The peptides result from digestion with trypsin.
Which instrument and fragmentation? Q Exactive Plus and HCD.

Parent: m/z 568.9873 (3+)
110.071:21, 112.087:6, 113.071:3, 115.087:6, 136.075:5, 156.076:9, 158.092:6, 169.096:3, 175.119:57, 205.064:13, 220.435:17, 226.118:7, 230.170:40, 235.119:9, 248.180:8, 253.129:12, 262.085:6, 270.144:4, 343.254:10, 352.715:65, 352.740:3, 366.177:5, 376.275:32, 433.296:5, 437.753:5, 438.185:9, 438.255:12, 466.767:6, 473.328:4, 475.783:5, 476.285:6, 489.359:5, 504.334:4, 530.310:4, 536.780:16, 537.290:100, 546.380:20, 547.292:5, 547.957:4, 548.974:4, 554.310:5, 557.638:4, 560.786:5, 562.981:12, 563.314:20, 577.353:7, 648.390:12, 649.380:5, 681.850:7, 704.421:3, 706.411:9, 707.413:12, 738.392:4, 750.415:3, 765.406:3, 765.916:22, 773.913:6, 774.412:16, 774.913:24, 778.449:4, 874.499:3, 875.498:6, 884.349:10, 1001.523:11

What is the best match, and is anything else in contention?
1. [TMT6plex]-LYAAHTDGK[TMT6plex]DR (near certain)

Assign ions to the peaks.
175.119 [y1]; 704.421 [y4]; 352.715 [y4++]; 681.850 [y10++]; 343.254 [b1]; 577.353 [b3]; 648.390 [b4]; 1001.523 [b7]; 765.916 [b10++]; 158.092 [y1-NH3]; 562.981 [p-H2O+++]; 563.314 [p-NH3+++]; 530.310 [internal-DGK[TMT6plex]]; 110.071 [immonium H]; 112.087 [immonium R-NH3]; 136.075 [immonium Y]; 230.170 [intact tag]

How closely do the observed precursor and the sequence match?
Error in ppm: +2.3 (calculated m/z 568.9860).

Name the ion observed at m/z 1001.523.
m/z 1001.523 = b7; the first 7 residues (LYAAHTD), charge 1+.